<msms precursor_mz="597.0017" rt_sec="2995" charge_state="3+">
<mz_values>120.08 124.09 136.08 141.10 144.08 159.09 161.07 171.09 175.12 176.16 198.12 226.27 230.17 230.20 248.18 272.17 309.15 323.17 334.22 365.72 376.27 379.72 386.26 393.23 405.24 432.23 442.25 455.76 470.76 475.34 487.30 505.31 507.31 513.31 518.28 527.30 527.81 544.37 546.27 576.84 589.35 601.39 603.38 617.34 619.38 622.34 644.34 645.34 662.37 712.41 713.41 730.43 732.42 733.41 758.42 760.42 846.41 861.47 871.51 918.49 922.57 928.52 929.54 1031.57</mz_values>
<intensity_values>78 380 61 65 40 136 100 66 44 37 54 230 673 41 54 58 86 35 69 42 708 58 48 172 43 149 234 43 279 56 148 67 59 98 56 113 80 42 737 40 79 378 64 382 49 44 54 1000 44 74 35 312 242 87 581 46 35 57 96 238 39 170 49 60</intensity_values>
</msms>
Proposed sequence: (+229.16)-SDNVLLGMEGS(-18.01)VK(+229.16) - 0.90
Mods: a TMT 6/10/11-plex tag on the N-terminus, dehydration on S11 and a TMT 6/10/11-plex tag on K13
Molecular formula: C72[13C]8H135N17[15N]2O24S
Calculated monoisotopic mass: 1787.9857 Da
Mass error: -1.4 ppm
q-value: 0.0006
Protein: Serine/threonine-protein kinase PAK 2 (PAK2, Q13177)
Position in protein: 371-383
Residues whose order the peaks leave open: S1-D2
Fragment annotation: 230.17 (intact tag), 365.72 (y5++), 376.27 (y1), 432.23 (b2), 475.34 (y2), 518.28 (a3), 544.37 (y3), 546.27 (b3), 601.39 (y4), 617.34 (a4), 645.34 (b4), 712.41 (y5-H2O), 713.41 (y5-NH3), 730.43 (y5), 758.42 (b5), 861.47 (y6), 871.51 (b6), 918.49 (y7), 928.52 (b7), 1031.57 (y8)

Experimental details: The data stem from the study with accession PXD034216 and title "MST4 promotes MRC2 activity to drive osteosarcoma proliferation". Organism: Homo sapiens. The sample: strain: SaOS-2; material: osteosarcoma cells; tmt mix: MST4 overexpression and empty vector control, three replicates each. The protease used was trypsin. Instrument: Orbitrap Fusion (fragmentation by HCD).